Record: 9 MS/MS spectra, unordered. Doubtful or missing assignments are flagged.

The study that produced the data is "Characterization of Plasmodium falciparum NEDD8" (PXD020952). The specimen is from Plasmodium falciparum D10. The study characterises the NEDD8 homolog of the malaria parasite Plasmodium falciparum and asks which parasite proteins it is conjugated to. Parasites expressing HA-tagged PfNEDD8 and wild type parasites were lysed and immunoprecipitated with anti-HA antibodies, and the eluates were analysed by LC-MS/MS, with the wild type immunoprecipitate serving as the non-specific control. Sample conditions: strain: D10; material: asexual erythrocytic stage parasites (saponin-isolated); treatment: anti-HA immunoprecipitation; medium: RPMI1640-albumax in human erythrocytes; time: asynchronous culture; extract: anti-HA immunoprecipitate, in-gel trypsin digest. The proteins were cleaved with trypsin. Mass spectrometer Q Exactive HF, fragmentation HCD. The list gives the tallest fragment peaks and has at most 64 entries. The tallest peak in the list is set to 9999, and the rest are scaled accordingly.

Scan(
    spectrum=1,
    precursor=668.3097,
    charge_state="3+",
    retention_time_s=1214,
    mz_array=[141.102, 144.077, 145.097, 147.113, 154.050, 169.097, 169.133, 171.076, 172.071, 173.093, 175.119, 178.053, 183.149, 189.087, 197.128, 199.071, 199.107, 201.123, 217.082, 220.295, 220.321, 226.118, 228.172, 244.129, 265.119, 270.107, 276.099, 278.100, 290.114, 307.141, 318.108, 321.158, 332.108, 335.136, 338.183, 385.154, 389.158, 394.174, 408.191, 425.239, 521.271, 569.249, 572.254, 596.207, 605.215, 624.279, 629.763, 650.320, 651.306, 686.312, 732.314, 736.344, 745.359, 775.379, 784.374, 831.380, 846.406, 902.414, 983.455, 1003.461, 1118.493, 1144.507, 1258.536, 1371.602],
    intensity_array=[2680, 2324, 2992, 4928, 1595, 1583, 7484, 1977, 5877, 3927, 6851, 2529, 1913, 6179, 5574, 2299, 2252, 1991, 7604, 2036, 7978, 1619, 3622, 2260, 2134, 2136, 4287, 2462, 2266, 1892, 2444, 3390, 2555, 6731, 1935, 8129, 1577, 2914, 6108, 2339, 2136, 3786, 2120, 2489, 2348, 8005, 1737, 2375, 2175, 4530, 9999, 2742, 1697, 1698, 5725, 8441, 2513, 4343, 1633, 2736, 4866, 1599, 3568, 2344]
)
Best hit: NGYTPVLDC[Carbamidomethyl]HTSHISC[Propionamide]K
Reliability: moderate
Peak identities: 147.113 = y1 | 321.158 = y2 | 408.191 = y3 | 521.271 = y4 | 745.359 = y6 | 846.406 = y7 | 983.455 = y8 | 572.254 = y9++ | 629.763 = y10++ | 1371.602 = y11 | 686.312 = y11++ | 784.374 = y13++ | 172.071 = b2 | 335.136 = b3 | 1258.536 = b11 | 775.379 = y13-H2O++ | 318.108 = b3-NH3 | 144.077 = a2 | 307.141 = a3 | 338.183 = internal-SHI | 425.239 = internal-PVLD

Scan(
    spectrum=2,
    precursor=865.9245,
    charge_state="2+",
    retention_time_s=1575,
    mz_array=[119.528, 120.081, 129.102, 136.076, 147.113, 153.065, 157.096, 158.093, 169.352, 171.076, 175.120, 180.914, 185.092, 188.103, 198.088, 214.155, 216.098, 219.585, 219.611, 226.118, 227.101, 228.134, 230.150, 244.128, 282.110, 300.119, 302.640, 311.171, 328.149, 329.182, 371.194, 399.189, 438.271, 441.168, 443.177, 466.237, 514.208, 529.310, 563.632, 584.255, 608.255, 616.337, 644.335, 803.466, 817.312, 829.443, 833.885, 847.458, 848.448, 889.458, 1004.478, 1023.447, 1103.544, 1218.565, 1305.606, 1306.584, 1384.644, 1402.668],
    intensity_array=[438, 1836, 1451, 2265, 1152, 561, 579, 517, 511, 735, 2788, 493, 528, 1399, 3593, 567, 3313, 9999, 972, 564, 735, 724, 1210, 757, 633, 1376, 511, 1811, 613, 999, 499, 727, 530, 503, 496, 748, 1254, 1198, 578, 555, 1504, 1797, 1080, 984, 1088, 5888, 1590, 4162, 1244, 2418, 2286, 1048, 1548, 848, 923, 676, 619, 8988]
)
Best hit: NTIPSDVDC[Propionamide]VSPSGIR
Reliability: moderate
Peak identities: 175.120 = y1 | 529.310 = y5 | 616.337 = y6 | 889.458 = y8 | 1004.478 = y9 | 1103.544 = y10 | 1218.565 = y11 | 1305.606 = y12 | 1402.668 = y13 | 216.098 = b2 | 329.182 = b3 | 158.093 = y1-NH3 | 1384.644 = y13-H2O | 198.088 = b2-H2O | 311.171 = b3-H2O | 188.103 = a2 | 282.110 = internal-PSD-H2O | 300.119 = internal-PSD | 371.194 = internal-VSPS | 399.189 = internal-PSDV

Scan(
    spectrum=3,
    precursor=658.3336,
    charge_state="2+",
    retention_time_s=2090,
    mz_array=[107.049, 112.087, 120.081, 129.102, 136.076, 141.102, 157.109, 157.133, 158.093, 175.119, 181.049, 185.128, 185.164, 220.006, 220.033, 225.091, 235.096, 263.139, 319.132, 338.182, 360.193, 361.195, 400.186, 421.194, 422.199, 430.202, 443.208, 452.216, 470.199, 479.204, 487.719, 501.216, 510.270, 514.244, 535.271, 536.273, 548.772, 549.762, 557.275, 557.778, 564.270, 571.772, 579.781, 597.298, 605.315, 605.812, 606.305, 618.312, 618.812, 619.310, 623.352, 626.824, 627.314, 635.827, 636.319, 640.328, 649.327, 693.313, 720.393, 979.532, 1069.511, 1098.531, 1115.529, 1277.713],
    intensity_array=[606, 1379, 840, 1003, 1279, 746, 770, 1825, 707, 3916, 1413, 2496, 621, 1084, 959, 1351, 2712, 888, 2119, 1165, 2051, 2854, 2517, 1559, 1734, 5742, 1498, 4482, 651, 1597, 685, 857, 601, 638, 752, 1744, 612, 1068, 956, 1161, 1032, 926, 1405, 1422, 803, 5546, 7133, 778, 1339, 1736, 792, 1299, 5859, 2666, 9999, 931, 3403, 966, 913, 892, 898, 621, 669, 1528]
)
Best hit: LALDLEIATYR + a calcium ion in place of two protons (+37.947 Da) (site open)
Reliability: low
Not ruled out: LALDIEIATYR and a calcium ion in place of two protons (+37.947 Da), position not fixed by the fragments - low
The sequence fits with Ile and with Leu.
Peak identities for the leading candidate: 175.119 = y1 | 338.182 = y2 | 510.270 = y4 | 623.352 = y5 | 185.128 = b2 | 564.270 = b5 | 693.313 = b6 | 157.109 = y1-H2O | 158.093 = y1-NH3 | 422.199 = y3-NH3 | 501.216 = y8-NH3++ | 157.133 = a2 | 536.273 = a5 | 649.327 = parent-H2O++ | 112.087 = R-NH3 immonium | 136.076 = Y immonium

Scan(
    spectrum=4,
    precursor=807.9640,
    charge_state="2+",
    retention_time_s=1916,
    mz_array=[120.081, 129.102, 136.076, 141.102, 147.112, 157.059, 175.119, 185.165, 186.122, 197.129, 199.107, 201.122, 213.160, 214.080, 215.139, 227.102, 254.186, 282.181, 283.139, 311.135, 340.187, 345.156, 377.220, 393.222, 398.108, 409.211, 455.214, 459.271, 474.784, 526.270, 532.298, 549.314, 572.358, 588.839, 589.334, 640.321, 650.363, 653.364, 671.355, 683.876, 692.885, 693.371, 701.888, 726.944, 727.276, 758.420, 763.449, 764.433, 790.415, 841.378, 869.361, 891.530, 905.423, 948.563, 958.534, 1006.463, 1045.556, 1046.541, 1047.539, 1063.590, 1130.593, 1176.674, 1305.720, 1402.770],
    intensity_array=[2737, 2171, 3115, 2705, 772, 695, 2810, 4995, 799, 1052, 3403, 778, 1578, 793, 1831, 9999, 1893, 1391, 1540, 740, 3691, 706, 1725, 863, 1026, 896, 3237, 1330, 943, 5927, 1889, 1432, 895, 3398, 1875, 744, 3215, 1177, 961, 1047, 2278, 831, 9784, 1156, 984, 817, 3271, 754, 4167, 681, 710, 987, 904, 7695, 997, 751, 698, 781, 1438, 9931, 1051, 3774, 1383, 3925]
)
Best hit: VLPELN[Deamidated]GKLTGVAFR
Reliability: very high
PTMs: deamidation on N6
Calculated mass: 1613.9141 Da
Precursor mass error: -0.4 ppm
Cleavages seen: 11 of 14
Order not shown by the fragments: V1-L2, G11-V12, A13-F14
Peak identities: 175.119 = y1 | 393.222 = y3 | 549.314 = y5 | 650.363 = y6 | 763.449 = y7 | 891.530 = y8 | 948.563 = y9 | 474.784 = y9++ | 1063.590 = y10 | 532.298 = y10++ | 1176.674 = y11 | 588.839 = y11++ | 1305.720 = y12 | 653.364 = y12++ | 1402.770 = y13 | 701.888 = y13++ | 213.160 = b2 | 692.885 = y13-H2O++ | 693.371 = y13-NH3++ | 185.165 = a2 | 186.122 = internal-GK | 197.129 = internal-LT-H2O | 199.107 = internal-PE-CO | 215.139 = internal-LT | 227.102 = internal-PE | 340.187 = internal-LPE | 455.214 = internal-PELN[Deamidated] | 120.081 = F immonium

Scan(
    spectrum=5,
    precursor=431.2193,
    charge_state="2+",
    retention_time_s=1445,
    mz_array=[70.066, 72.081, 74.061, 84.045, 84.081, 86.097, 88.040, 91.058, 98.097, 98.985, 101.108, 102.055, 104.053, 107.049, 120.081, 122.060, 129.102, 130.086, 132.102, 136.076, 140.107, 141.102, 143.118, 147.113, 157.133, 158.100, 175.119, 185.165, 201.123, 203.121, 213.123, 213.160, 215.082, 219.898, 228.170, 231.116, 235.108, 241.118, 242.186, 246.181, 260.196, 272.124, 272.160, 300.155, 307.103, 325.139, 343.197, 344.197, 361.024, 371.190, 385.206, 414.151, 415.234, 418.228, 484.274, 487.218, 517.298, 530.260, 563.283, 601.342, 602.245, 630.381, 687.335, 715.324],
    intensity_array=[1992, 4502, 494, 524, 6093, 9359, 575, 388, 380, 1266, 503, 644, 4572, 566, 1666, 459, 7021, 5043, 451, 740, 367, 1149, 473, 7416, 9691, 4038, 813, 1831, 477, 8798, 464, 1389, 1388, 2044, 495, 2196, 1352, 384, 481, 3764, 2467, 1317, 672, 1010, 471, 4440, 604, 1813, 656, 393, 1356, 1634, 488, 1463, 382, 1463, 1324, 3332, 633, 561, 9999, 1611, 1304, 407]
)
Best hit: KEDNDLK
Reliability: low
Peak identities: 147.113 = y1 | 260.196 = y2 | 487.218 = b4 | 602.245 = b5 | 715.324 = b6 | 129.102 = y1-H2O | 130.086 = y1-NH3 | 242.186 = y2-H2O | 241.118 = b2-NH3 | 235.108 = b4-H2O++ | 101.108 = a1 | 687.335 = a6 | 84.045 = E-H2O immonium | 84.081 = K-NH3 immonium | 86.097 = L/I immonium | 88.040 = D immonium | 102.055 = E immonium

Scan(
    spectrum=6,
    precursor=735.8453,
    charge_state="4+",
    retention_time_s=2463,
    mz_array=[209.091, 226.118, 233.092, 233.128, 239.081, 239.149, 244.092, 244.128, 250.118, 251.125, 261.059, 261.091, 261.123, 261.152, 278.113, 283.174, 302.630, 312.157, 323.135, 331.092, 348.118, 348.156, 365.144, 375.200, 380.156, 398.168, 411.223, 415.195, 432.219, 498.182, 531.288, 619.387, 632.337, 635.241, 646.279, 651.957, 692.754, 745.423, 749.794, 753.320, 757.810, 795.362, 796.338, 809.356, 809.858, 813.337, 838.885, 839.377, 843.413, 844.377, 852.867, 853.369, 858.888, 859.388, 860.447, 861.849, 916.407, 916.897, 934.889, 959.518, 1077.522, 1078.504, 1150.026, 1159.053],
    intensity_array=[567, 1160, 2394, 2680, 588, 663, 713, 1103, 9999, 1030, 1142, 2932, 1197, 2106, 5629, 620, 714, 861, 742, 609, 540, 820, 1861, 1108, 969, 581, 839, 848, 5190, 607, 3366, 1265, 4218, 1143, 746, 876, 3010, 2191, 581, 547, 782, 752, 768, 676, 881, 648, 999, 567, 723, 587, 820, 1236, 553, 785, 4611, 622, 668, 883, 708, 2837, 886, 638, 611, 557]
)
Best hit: NYSPYYNTIDDLKDQIVDLTVGNNK and a calcium ion in place of two protons (+37.947 Da), position not fixed by the fragments
Reliability: high
Peak identities: 261.152 = y2 | 375.200 = y3 | 432.219 = y4 | 531.288 = y5 | 632.337 = y6 | 745.423 = y7 | 860.447 = y8 | 959.518 = y9 | 278.113 = b2 | 365.144 = b3 | 813.337 = b13++ | 934.889 = b15++ | 244.128 = y2-NH3 | 415.195 = y4-NH3 | 843.413 = y8-NH3 | 1150.026 = y20-NH3++ | 261.091 = b2-NH3 | 348.118 = b3-NH3 | 861.849 = b14-H2O++ | 250.118 = a2 | 233.128 = internal-PY-CO | 244.092 = internal-DQ | 261.123 = internal-PY | 348.156 = internal-YSP

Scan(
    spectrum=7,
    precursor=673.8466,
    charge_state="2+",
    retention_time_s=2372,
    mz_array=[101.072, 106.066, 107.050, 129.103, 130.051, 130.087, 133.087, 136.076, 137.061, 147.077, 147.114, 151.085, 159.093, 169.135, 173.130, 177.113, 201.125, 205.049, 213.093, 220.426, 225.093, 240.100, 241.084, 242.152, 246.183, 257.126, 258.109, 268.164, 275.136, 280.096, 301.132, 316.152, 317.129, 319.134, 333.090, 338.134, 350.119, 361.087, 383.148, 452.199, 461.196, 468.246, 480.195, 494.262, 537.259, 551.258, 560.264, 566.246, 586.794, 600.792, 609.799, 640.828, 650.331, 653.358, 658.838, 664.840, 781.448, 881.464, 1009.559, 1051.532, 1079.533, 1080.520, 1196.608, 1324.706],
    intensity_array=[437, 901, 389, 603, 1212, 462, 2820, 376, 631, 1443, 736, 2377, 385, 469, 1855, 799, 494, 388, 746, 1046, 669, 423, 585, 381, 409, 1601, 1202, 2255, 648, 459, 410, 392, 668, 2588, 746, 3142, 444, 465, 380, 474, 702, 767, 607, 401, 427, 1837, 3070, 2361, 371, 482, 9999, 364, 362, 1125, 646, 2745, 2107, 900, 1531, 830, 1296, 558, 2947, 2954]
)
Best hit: SIIDDKNINHR, carrying a sodium ion in place of a proton (+21.982 Da) at an undetermined site
Reliability: very low
Not ruled out: QEIMDKENLVK - very low; SIDIDKNINHR and a sodium ion in place of a proton (+21.982 Da), position not fixed by the fragments - very low
Peak identities for the leading candidate: 653.358 = y5 | 781.448 = y6 | 201.125 = b2 | 566.246 = b5 | 586.794 = b10++ | 173.130 = a2 | 664.840 = parent-H2O++

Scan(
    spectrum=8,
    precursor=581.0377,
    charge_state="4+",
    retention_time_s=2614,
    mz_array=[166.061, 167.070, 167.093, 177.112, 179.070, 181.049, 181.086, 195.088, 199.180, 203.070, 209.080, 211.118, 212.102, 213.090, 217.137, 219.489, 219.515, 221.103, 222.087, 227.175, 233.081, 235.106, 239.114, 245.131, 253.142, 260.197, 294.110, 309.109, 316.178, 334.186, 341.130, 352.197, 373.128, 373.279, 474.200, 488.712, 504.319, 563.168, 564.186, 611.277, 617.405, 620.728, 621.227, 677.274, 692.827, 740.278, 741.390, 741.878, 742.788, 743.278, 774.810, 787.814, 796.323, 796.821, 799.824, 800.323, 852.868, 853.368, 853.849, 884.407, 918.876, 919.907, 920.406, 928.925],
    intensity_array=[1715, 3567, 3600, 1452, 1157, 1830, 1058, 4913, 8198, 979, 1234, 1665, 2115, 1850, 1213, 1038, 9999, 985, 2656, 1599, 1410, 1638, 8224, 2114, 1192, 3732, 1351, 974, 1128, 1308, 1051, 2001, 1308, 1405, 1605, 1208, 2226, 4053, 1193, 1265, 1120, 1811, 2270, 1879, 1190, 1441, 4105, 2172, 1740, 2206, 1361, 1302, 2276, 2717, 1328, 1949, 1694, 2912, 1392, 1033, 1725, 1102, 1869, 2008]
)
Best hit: IITHPNFNGNTLDNDIMLIK plus a calcium ion in place of two protons (+37.947 Da), site not determined
Reliability: low
Peak identities: 260.197 = y2 | 373.279 = y3 | 504.319 = y4 | 617.405 = y5 | 884.407 = y7 | 692.827 = y12++ | 928.925 = y16++ | 227.175 = b2 | 852.868 = b15++ | 920.406 = y16-NH3++ | 199.180 = a2 | 853.368 = b15++ 13C

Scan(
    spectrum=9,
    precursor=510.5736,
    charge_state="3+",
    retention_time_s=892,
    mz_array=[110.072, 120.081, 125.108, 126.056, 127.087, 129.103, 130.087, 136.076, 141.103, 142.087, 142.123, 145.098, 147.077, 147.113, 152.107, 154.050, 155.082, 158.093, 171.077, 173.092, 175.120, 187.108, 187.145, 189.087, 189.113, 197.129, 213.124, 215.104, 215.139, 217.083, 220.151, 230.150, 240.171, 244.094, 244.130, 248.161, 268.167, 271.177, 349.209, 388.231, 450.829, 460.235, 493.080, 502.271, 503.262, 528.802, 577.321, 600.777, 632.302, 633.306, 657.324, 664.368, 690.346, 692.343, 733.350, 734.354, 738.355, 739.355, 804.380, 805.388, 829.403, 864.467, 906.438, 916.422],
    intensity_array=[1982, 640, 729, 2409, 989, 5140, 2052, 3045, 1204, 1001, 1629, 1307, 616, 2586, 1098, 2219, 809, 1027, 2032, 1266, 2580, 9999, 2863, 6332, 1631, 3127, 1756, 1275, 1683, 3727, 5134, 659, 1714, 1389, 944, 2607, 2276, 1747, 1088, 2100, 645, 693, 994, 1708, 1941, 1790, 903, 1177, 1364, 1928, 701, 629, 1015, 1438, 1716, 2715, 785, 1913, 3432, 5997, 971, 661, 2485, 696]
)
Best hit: SELN[Deamidated]QQHDVETTK
Reliability: low
Not ruled out: SELNQ[Deamidated]QHDVETTK - very low; SELNQQ[Deamidated]HDVETTK - very low
These differ only in where the modification sits.
Peak identities for the leading candidate: 147.113 = y1 | 248.161 = y2 | 349.209 = y3 | 577.321 = y5 | 692.343 = y6 | 829.403 = y7 | 600.777 = y10++ | 657.324 = y11++ | 217.083 = b2 | 129.103 = y1-H2O | 130.087 = y1-NH3 | 230.150 = y2-H2O | 460.235 = y4-H2O | 189.087 = a2 | 110.072 = H immonium